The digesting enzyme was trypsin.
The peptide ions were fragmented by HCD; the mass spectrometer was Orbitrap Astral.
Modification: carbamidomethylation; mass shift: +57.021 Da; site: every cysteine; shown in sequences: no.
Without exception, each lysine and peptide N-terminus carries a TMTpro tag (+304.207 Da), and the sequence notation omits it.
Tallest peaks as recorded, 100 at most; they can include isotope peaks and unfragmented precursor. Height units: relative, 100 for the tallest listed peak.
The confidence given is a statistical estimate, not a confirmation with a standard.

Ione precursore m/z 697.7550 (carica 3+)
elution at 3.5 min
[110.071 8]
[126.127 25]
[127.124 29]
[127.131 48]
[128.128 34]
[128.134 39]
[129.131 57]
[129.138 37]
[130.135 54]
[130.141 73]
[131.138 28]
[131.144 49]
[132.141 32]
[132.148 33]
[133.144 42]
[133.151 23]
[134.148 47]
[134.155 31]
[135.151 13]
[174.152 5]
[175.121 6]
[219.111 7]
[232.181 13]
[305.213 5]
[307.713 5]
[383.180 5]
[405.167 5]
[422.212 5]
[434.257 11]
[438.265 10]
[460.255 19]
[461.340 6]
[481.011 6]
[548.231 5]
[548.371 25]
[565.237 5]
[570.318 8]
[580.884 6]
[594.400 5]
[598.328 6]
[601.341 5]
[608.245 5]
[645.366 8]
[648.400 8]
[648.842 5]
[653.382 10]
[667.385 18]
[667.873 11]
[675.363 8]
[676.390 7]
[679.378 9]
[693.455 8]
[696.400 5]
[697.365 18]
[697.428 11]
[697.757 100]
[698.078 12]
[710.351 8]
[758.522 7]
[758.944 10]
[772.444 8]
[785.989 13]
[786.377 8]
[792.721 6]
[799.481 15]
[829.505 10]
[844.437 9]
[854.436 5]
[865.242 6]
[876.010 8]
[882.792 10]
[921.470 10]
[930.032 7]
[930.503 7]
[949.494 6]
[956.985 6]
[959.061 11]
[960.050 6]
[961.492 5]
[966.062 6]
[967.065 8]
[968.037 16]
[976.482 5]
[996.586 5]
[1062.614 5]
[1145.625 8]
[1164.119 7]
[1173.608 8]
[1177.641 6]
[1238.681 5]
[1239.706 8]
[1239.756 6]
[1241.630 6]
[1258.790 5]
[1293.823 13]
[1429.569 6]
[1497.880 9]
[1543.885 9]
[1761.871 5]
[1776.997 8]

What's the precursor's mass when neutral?
2090.243 Da [(m/z − 1.00728) × 3].

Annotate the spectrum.
548.371: y2 +PK; 758.522: y4 +PL; 785.989: y8++; 829.505: y9++ +S; 434.257: b1 +E; 844.437: b4 +SWH; 667.385: b6++ +GK; 1543.885: b8 +PL; 772.444: b8++; 679.378: a3; 697.757: precursor+++; 110.071: immonium H; 305.213: intact tag; 126.127: tag reporter; 127.124: tag reporter; 127.131: tag reporter; 128.128: tag reporter; 128.134: tag reporter; 129.131: tag reporter; 129.138: tag reporter; 130.135: tag reporter; 130.141: tag reporter; 131.138: tag reporter; 131.144: tag reporter; 132.141: tag reporter; 132.148: tag reporter; 133.144: tag reporter; 133.151: tag reporter; 134.148: tag reporter; 134.155: tag reporter; 135.151: tag reporter

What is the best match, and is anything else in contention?
ESWHGKPLPK
Confidence: 90%
Next best: none in contention

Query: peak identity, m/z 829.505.
The annotation at m/z 829.505 is y9++, which stands for the last 9 residues (SWHGKPLPK), charge 2+.

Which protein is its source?
Transketolase (TKT, P29401), residues 255 to 264.